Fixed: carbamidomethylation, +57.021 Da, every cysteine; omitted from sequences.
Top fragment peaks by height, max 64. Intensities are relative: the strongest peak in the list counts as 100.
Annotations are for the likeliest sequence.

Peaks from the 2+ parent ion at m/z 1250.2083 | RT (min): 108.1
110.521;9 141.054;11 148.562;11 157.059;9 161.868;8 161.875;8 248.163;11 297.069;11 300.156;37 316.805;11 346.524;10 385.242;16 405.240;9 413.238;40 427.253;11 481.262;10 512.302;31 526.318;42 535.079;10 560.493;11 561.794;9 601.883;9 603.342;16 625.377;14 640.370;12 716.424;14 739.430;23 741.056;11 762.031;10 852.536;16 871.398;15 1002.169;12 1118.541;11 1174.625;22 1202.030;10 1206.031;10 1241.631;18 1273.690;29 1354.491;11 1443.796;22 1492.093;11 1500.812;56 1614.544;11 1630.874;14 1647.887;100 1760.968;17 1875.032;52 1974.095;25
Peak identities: y(2) = 248.163; y(6) = 603.342; y(7) = 716.424; y(11) = 1174.625; y(12) = 1273.690; y(14) = 1443.796; y(15) = 1500.812; y(16) = 1647.887; y(17) = 1760.968; y(18) = 1875.032; y(19) = 1974.095; b(3) = 300.156; b(4) = 413.238; b(5) = 526.318; b(7) = 739.430; b(8) = 852.536; y(16)-NH3 = 1630.874; a(4) = 385.242; internal-EAIL = 427.253
Proposed peptide: VEAILVNIFGGIVNCAIIANGITK
ID confidence: 99%
PTMs: only the fixed ones; Calculated monoisotopic mass: 2498.3931 Da; Matched intensity: 63%; Source protein: Succinate--CoA ligase [GDP-forming] subunit beta, mitochondrial (SUCLG2, Q96I99); Residues: 355-378; Species: Homo sapiens

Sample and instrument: Species sampled: Homo sapiens. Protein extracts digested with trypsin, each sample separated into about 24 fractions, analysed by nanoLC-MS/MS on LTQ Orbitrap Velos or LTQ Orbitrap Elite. Proteolysis: trypsin. Fragmentation: HCD.